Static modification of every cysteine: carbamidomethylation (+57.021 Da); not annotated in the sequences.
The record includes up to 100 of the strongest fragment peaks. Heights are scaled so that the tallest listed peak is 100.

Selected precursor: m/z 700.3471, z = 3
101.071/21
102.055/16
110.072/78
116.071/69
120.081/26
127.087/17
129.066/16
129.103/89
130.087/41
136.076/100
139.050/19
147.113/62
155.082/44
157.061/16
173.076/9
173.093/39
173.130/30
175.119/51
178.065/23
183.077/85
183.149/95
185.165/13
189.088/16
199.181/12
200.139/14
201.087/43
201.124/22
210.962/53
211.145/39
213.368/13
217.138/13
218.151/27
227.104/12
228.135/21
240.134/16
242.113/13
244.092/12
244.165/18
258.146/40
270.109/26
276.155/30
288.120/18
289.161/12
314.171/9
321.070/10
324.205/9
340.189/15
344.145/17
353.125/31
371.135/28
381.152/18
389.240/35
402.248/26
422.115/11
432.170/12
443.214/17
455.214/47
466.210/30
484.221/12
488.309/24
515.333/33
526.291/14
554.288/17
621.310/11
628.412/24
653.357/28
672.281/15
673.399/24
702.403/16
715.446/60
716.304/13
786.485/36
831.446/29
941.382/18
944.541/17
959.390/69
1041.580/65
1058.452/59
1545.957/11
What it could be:
#1 (ac)-TGSSGFHQDVPLEDVVIEK [90%]
Calculated mass: 2098.0219 Da
Precursor mass error: -1.1 ppm
Explained intensity: 50%
Bond coverage: 13 of 18
Residues the ladder does not order: T1-G2, S4-G5, F6-H7, Q8-D9, D14-V15
Fragment annotation: immonium Q (101.071), immonium E (102.055), immonium H (110.072), a1 (116.071), immonium F (120.081), y1-H2O (129.103), y1-NH3 (130.087), y1 (147.113), a2 (173.093), b2-H2O (183.077), b2 (201.087), y2-H2O (258.146), b3-H2O (270.109), y2 (276.155), b3 (288.120), internal DVV (314.171), internal PLE (340.189), internal EDV (344.145), internal HQD (381.152), y3 (389.240), b5 (432.170), internal EDVV (443.214), internal PLED (455.214), y4 (488.309), y6 (702.403), b7 (716.304), y7 (831.446), b9-H2O (941.382), y8 (944.541), b9 (959.390), y9 (1041.580), b10 (1058.452)

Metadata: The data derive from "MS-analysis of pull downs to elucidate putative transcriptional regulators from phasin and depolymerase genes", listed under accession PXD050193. Sampled organism(s): Cupriavidus necator H16. Recorded for this sample: strain: Re2058/pCB113 (derived from H16); material: promoter pull-down eluate from crude protein extract; medium: mineral salts medium with canola oil and urea; treatment: promoter DNA pull-down. Digestion: trypsin. Mass spectrometer used: Q Exactive HF. The peak lists were processed by MaxQuant, which moves fragments of known charge to their 1+ m/z.